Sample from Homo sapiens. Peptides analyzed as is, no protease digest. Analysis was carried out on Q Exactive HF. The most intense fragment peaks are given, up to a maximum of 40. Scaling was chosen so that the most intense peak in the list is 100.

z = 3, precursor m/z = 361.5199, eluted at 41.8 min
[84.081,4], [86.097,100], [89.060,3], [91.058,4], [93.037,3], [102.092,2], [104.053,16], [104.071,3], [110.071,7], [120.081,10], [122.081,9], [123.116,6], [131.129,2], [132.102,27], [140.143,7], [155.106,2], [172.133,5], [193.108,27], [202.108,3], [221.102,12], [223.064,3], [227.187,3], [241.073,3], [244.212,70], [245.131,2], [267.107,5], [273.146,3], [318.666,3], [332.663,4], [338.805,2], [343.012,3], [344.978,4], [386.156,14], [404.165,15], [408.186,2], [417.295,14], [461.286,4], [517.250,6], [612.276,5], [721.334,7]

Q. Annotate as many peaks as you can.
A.
132.102	y1
267.107	b2
404.165	b3
517.250	b4
332.663	b5++
721.334	b6
386.156	b3-H2O
86.097	imm. L/I
104.053	imm. M
110.071	imm. H
120.081	imm. F

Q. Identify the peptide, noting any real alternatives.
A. HEHIFGMVL (confidence 99%)

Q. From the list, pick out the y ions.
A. y1.

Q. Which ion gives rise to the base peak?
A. Peak m/z 86.097 -> imm. L/I: the immonium ion of leucine or isoleucine.

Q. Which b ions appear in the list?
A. b2, b3, b4, b5 and b6.

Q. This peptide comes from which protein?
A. Fumarylacetoacetase (FAH, P16930), residues 222 to 230.